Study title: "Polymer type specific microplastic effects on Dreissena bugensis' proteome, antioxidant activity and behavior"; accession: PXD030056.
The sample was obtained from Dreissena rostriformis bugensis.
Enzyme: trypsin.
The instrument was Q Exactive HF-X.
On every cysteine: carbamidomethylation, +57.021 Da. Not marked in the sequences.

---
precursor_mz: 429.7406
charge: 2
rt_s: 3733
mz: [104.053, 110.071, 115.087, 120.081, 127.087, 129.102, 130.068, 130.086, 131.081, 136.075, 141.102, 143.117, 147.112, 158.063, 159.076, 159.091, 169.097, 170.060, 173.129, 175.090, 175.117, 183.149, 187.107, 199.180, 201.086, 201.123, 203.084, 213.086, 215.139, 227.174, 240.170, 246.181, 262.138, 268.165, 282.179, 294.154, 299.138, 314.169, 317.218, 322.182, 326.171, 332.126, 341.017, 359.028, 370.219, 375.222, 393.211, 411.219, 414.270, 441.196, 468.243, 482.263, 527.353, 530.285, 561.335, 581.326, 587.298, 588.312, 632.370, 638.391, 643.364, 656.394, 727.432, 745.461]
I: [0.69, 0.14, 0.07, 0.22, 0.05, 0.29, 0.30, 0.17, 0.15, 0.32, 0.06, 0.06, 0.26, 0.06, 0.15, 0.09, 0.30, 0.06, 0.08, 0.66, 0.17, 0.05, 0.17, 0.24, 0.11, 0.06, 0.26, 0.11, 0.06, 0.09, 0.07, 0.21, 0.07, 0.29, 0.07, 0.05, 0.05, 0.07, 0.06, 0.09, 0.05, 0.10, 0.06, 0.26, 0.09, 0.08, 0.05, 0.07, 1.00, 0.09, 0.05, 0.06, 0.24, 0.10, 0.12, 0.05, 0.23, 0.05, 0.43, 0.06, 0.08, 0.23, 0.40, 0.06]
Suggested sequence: MAEIPAVK [almost certain]
Mods: none; Elemental formula: C38H67N9O11S; Matched intensity: 53%; Backbone bonds with an ion: 7 of 7; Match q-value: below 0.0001; Protein match: Glutathione S-transferase omega (DPMN_173257, A0A9D4E335); Protein positions: 208-215; Order not fixed by the main ion series: none
Marked peaks: [(104.05, "immonium M"), (129.10, "y1-H2O+"), (130.09, "y1-NH3+"), (141.10, "int(PA-CO)"), (147.11, "y1+"), (169.10, "int(PA)"), (175.09, "a2+"), (201.09, "int(AE)"), (203.08, "b2+"), (246.18, "y2+"), (268.17, "int(PAV)"), (282.18, "int(IPA)"), (314.17, "int(AEI)"), (317.22, "y3+"), (332.13, "b3+"), (411.22, "int(AEIP)"), (414.27, "y4+"), (527.35, "y5+"), (638.39, "y6-H2O+"), (656.39, "y6+"), (727.43, "y7+")]